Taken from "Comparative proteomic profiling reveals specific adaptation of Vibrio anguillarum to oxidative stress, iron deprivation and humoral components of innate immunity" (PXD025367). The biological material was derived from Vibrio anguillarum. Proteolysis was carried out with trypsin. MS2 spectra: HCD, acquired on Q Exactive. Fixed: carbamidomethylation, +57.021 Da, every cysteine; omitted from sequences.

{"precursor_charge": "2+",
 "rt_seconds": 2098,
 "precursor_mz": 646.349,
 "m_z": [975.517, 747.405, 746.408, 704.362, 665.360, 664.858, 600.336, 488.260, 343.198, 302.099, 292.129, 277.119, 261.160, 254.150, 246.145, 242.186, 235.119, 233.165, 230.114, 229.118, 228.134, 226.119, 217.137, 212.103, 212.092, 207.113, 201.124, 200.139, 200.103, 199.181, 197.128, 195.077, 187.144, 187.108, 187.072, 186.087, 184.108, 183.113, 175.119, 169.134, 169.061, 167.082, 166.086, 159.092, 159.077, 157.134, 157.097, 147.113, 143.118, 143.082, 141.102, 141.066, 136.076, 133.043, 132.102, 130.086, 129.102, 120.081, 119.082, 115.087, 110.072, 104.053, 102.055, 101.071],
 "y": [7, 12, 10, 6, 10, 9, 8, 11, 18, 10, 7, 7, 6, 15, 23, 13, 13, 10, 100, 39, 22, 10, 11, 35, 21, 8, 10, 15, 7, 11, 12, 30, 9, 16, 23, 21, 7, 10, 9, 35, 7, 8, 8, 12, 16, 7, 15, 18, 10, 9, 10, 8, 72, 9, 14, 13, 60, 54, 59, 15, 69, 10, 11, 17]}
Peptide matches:
1. TQLKEFLDANL (99%)
PTMs: none; Chemical formula: C58H94N14O19; Calculated monoisotopic mass: 1290.6820 Da; Matched intensity: 31%; Bonds covered: 7 of 10; From protein: Thioredoxin (trxA, A0A191W0X7); Taxon: Vibrio anguillarum; Observed mass: 1290.683 Da; Order not shown by the fragments: T1-Q2, K4-E5, L7-D8
Assigned peaks:
- 132.102: y1
- 246.145: y2
- 230.114: b2
- 343.198: b3
- 600.336: b5
- 747.405: b6
- 975.517: b8
- 488.260: b8^2+
- 228.134: y2-H2O
- 229.118: y2-NH3
- 212.103: b2-H2O
- 101.071: Q immonium
- 102.055: E immonium
- 120.081: F immonium